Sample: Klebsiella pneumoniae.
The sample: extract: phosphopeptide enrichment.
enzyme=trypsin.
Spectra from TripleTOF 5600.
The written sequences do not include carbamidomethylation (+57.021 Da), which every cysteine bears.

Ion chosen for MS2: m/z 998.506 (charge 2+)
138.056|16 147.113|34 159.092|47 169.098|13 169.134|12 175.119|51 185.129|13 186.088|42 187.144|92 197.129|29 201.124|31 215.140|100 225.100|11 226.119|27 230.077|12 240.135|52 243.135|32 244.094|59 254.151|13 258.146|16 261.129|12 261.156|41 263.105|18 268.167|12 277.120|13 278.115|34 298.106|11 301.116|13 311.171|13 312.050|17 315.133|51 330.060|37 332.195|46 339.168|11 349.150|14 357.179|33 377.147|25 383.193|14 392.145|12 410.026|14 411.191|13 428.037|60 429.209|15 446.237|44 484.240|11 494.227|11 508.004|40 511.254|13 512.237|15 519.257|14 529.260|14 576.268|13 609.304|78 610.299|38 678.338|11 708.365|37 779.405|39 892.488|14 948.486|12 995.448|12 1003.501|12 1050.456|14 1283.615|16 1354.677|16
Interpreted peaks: [(147.113, "y1 +K"), (261.156, "y2 +N"), (332.195, "y3 +A"), (446.237, "y4 +N"), (609.304, "y5 +Y"), (708.365, "y6 +V"), (779.405, "y7 +A"), (892.488, "y8 +L"), (1283.615, "y11 +DEF"), (1354.677, "y12 +A"), (215.140, "b2 +TL"), (529.260, "b5 +ANE"), (429.209, "y4-NH3"), (197.129, "b2-H2O"), (268.167, "b3-H2O"), (383.193, "b4-NH3"), (511.254, "b5-H2O"), (512.237, "b5-NH3"), (187.144, "a2"), (315.133, "ANE internal"), (339.168, "NEL-H2O internal"), (349.150, "YNA internal"), (357.179, "NEL internal"), (392.145, "DEF internal")]
Proposed sequence: TLANELADEFLAVYNANK (firm)
Formula: C89H138N22O30
Theoretical neutral mass: 1994.9949 Da
Matched intensity: 46%
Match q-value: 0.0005
Stretches of unproven order: T1-L2, A3-E5, D8-F10